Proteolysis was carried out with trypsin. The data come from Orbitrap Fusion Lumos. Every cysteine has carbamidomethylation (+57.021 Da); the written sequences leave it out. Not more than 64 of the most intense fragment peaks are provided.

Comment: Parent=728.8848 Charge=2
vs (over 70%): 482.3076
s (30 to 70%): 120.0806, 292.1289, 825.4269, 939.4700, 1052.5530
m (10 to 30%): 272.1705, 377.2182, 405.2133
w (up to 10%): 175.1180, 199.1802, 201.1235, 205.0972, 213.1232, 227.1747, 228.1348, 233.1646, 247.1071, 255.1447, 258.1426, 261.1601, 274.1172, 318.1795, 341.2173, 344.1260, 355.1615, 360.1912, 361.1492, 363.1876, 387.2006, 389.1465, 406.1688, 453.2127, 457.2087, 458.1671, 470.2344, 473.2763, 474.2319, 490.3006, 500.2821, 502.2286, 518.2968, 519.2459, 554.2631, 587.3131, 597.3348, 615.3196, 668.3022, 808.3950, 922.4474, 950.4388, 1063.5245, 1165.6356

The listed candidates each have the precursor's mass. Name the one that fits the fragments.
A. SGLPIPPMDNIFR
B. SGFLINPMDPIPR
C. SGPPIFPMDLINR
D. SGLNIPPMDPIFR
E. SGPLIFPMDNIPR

Option: B; peptide: SGFLINPMDPIPR. Matched fragment ions of the b and y series: 2 for A, 12 for B, 1 for C, 2 for D and 2 for E.

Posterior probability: 99%
Interpreted peaks: 482.3076 y4, 825.4269 y7, 939.4700 y8, 292.1289 b3, 120.0806 imm F, 1052.5530 y9, 405.2133 b4, 377.2182 a4, 272.1705 y2, 255.1447 y2-17, 922.4474 y8-17, 1165.6356 y10, 344.1260 int(PMD), 518.2968 b5, 199.1802 int(LI-28), 490.3006 a5, 597.3348 y5, 261.1601 int(FL), 233.1646 int(FL-28), 457.2087 int(MDPI), 387.2006 b4-18, 227.1747 int(LI), 318.1795 int(GFL), 175.1180 y1, 458.1671 int(NPMD), 341.2173 int(LIN), 500.2821 b5-18, 554.2631 int(PMDPI), 274.1172 b3-18, 470.2344 y8(2+), 808.3950 y7-17, 228.1348 int(IN), 205.0972 int(GF)